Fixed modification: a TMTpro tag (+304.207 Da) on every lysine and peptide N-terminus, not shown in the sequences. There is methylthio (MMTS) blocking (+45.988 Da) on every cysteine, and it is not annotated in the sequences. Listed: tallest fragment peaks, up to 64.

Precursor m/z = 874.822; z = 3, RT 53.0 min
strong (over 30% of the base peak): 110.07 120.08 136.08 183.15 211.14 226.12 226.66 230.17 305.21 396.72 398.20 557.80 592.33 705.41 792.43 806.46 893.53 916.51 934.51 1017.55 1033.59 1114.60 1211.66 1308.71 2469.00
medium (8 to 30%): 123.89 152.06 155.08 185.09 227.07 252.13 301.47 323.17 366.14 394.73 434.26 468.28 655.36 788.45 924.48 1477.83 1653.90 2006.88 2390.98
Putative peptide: EGTLTQVPLAPPPPGAPPSPAPAR
Estimated confidence: probable
Also possible: none
Monoisotopic mass: 2621.4502 Da
Share of listed intensity explained: 62%
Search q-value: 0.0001
Organism: Homo sapiens
Annotation:
557.80 y12++
934.51 b6+
1033.59 b7+
1114.60 y12+
1308.71 y14+
305.21 intact tag
1017.55 y11+
705.41 b4+
792.43 y8+
226.12 PGA internal
592.33 b3+
806.46 b5+
916.51 b6-H2O+
183.15 PL-CO internal
211.14 PL internal
396.72 y8++
1211.66 y13+
185.09 PS internal
788.45 b5-H2O+
252.13 PPG internal
434.26 b1+
323.17 PPGA internal
155.08 PG internal

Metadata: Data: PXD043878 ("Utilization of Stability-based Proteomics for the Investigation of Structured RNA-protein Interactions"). Sample: Homo sapiens. Recorded for this sample: strain: LNCaP; material: nuclear lysate. Proteolysis was carried out with trypsin. Peptides were fragmented with HCD and the spectra were recorded on Orbitrap Exploris 480.